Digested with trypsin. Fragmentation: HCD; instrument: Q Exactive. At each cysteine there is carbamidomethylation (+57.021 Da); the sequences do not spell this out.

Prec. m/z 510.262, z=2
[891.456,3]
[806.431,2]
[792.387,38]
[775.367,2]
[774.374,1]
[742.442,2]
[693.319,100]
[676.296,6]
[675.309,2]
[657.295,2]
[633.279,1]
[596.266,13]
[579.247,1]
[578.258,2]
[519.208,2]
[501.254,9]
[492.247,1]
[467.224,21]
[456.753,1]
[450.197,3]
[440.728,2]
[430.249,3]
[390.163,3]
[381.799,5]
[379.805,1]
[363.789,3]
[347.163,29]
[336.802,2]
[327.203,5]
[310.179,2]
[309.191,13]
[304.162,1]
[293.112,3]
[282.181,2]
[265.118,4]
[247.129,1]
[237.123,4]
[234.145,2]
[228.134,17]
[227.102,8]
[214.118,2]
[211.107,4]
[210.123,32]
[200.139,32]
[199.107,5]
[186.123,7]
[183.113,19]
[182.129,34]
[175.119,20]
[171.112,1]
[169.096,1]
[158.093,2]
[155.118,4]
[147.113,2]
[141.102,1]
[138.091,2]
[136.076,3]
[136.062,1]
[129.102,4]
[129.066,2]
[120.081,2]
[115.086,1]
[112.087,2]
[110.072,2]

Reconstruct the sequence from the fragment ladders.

Converting the precursor at m/z 510.262 (2+) to neutral mass gives 1018.509 Da.

Stepping through the y ions from the C-terminus, beginning from water plus a proton (19.018):
y1 175.119: +156.101 = R
y2 304.162: +129.043 = E
y3 467.224: +163.062 = Y
y4 596.266: +129.042 = E
y5 693.319: +97.053 = P
y6 792.387: +99.068 = V
y7 891.456: +99.069 = V
How far from the last y ion to MH+? 128.06 = Q

Beginning at a proton (1.007), read the b ions from the N-terminus:
b2 228.134: +227.127 = possibly A + R, or L/I + N, or Q + V (order not shown)
b3 327.203: +99.069 = V

So the match is QVVPEYER, and its mass works out to 1018.508 Da.

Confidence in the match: 99%
Matched peaks: 112.087 -> immonium R-NH3, 136.076 -> immonium Y, 158.093 -> y1-NH3, 175.119 -> y1, 199.107 -> internal PE-CO, 200.139 -> a2, 210.123 -> b2-H2O, 211.107 -> b2-NH3, 227.102 -> internal PE, 228.134 -> b2, 265.118 -> internal EY-CO, 293.112 -> internal EY, 304.162 -> y2, 309.191 -> b3-H2O, 310.179 -> b3-NH3, 327.203 -> b3, 347.163 -> y5^2+, 390.163 -> internal PEY, 450.197 -> y3-NH3, 467.224 -> y3, 501.254 -> prec-H2O^2+, 519.208 -> internal PEYE, 578.258 -> y4-H2O, 596.266 -> y4, 675.309 -> y5-H2O, 676.296 -> y5-NH3, 693.319 -> y5, 774.374 -> y6-H2O, 775.367 -> y6-NH3, 792.387 -> y6, 891.456 -> y7